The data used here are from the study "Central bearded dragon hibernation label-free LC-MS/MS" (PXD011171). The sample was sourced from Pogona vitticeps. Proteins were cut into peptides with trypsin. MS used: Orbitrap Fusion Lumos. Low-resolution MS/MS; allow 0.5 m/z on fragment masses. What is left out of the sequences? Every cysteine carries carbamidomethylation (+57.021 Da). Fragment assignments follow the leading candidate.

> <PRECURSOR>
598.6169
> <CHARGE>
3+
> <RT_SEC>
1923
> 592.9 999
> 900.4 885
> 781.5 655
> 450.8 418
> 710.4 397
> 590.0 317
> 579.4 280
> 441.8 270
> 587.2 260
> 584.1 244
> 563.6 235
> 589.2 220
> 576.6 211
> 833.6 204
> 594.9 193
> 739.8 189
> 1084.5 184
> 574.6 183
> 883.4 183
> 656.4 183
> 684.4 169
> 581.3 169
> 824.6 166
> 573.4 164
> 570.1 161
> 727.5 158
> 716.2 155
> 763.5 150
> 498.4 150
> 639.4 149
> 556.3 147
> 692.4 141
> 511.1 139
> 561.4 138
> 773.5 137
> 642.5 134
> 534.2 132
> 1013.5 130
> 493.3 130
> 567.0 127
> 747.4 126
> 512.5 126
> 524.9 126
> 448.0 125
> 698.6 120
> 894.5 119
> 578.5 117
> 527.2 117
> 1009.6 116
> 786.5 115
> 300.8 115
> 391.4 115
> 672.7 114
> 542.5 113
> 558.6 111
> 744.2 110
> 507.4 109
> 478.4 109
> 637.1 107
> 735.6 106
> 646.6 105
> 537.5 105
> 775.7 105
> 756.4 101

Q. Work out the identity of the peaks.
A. [(592.9, "parent-H2O+++"), (900.4, "b8"), (781.5, "y7"), (450.8, "b8++"), (710.4, "y6"), (579.4, "y5"), (833.6, "y15++"), (1084.5, "b10"), (656.4, "b6"), (824.6, "b15++ or y15-H2O++"), (727.5, "b13++"), (692.4, "y6-H2O"), (1013.5, "b9"), (448.0, "y8++"), (894.5, "y8"), (1009.6, "y9"), (391.4, "y7++"), (507.4, "b9++"), (478.4, "y4")]

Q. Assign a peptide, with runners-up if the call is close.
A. QRQGGEEDIAMTHGHK (confidence 99%)

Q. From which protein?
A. Septin (SEPT2, A0A6J0T064), residues 347 to 362 (other genes whose proteins hold it: 1).